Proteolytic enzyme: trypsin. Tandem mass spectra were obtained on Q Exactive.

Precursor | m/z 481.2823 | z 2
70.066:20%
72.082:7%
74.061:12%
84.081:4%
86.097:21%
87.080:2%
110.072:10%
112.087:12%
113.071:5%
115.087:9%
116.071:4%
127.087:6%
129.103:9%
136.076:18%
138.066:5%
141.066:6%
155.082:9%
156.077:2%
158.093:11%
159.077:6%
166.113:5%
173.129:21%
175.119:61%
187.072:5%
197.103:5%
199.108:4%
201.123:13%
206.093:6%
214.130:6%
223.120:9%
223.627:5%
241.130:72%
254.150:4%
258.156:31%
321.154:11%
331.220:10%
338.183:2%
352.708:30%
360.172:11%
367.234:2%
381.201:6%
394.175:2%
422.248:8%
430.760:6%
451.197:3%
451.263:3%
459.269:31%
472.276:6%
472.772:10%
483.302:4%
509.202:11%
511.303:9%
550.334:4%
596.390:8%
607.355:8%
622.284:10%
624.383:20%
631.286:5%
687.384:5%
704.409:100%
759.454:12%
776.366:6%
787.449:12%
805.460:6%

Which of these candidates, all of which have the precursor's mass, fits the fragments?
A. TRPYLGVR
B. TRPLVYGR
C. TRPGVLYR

C
How many b and y ions match? 7 for A, 7 for B and 12 for C.

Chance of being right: 0.99
Identified fragments:
mz,ion
175.119,y1
338.183,y2
451.263,y3
550.334,y4
607.355,y5
704.409,y6
352.708,y6 2+
430.760,y7 2+
258.156,b2
511.303,b5
624.383,b6
787.449,b7
158.093,y1-NH3
321.154,y2-NH3
687.384,y6-NH3
422.248,y7-NH3 2+
241.130,b2-NH3
74.061,a1
483.302,a5
596.390,a6
759.454,a7
472.276,parent-H2O 2+
472.772,parent-NH3 2+
127.087,PG-CO internal
155.082,PG internal
254.150,PGV internal
367.234,PGVL internal
70.066,imm P
72.082,imm V
86.097,imm L/I
112.087,imm R-NH3
136.076,imm Y